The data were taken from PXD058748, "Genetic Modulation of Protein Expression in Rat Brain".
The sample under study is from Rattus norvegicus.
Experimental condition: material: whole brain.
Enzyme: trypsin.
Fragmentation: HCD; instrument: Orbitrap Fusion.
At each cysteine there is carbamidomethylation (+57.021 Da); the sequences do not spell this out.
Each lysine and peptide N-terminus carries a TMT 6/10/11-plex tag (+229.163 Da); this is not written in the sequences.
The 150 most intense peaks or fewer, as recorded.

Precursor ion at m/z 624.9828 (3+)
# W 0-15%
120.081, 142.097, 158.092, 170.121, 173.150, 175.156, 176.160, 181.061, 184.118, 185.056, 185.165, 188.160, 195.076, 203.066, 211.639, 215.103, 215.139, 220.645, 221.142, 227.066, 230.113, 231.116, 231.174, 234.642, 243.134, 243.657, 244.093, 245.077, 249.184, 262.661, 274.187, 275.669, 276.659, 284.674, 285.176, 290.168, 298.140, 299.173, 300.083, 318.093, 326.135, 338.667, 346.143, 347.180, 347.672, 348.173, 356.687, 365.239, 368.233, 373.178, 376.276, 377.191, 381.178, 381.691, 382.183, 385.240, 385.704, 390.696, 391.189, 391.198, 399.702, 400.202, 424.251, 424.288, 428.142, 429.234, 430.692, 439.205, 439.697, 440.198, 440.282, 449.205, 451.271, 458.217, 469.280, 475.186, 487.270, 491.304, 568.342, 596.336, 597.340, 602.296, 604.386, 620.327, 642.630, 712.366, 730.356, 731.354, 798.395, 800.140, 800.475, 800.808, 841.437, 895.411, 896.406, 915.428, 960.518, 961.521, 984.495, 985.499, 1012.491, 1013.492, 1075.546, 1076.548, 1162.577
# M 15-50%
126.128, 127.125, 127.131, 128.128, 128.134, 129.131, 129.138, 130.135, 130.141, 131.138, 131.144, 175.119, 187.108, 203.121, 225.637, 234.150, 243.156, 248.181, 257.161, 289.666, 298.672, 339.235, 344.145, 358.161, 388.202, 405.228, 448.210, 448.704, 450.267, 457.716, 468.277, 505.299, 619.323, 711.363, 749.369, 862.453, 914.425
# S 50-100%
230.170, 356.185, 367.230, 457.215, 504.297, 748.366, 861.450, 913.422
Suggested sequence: HTQDSDVIEDVMVR [confident]
Calculated mass: 1871.9250 Da
Matched intensity: 84%
Bond coverage: 13 of 13
Marked peaks: 126.128 reporter ion, 127.125 reporter ion, 127.131 reporter ion, 128.128 reporter ion, 128.134 reporter ion, 129.131 reporter ion, 129.138 reporter ion, 130.135 reporter ion, 130.141 reporter ion, 131.138 reporter ion, 131.144 reporter ion, 158.092 y1-17, 175.119 y1, 184.118 b1(2+), 185.056 int DS-18, 187.108 int DV-28, 203.066 int DS, 203.121 int VM-28, 215.103 int DV, 215.139 int IE-28, 225.637 b2-18(2+), 227.066 int ED-18, 230.113 int TQ, 230.170 cleaved tag, 231.116 int VM, 231.174 cleaved tag M+1, 234.642 b2(2+), 243.134 int IE, 244.093 int QD, 245.077 int ED, 257.161 y2-17, 274.187 y2, 289.666 b3-18(2+), 290.168 b3-18(2+) M+1, 298.672 b3(2+), 299.173 b3(2+) M+1, 300.083 int DSD-18, 318.093 int DSD, 326.135 int EDV-18, 339.235 a1, 344.145 int EDV, 346.143 int DVM, 347.180 b4-18(2+), 347.672 b4-17(2+), 348.173 b4-17(2+) M+1, 356.185 b4(2+), 356.687 b4(2+) M+1, 358.161 int IED, 367.230 b1, 368.233 b1 M+1, 388.202 y3-17, 390.696 b5-18(2+), 391.189 b5-17(2+), 391.198 b5-18(2+) M+1, 399.702 b5(2+), 400.202 b5(2+) M+1, 405.228 y3, 440.282 a2, 448.210 b6-18(2+), 448.704 b6-17(2+), 449.205 b6-17(2+) M+1, 450.267 b2-18, 451.271 b2-18 M+1, 457.215 b6(2+), 457.716 b6(2+) M+1, 458.217 b6(2+) M+2, 468.277 b2, 469.280 b2 M+1, 475.186 int EDVM, 487.270 y4-17, 504.297 y4, 505.299 y4 M+1, 568.342 a3, 596.336 b3, 597.340 b3 M+1, 602.296 y5-17, 619.323 y5, 620.327 y5 M+1, 711.363 b4, 712.366 b4 M+1, 730.356 y6-18, 731.354 y6-18 M+1, 748.366 y6, 749.369 y6 M+1, 798.395 b5, 861.450 y7, 862.453 y7 M+1, 895.411 b6-18, 913.422 b6, 914.425 b6 M+1, 915.428 b6 M+2, 960.518 y8, 961.521 y8 M+1, 984.495 a7, 985.499 a7 M+1, 1012.491 b7, 1013.492 b7 M+1, 1075.546 y9, 1076.548 y9 M+1, 1162.577 y10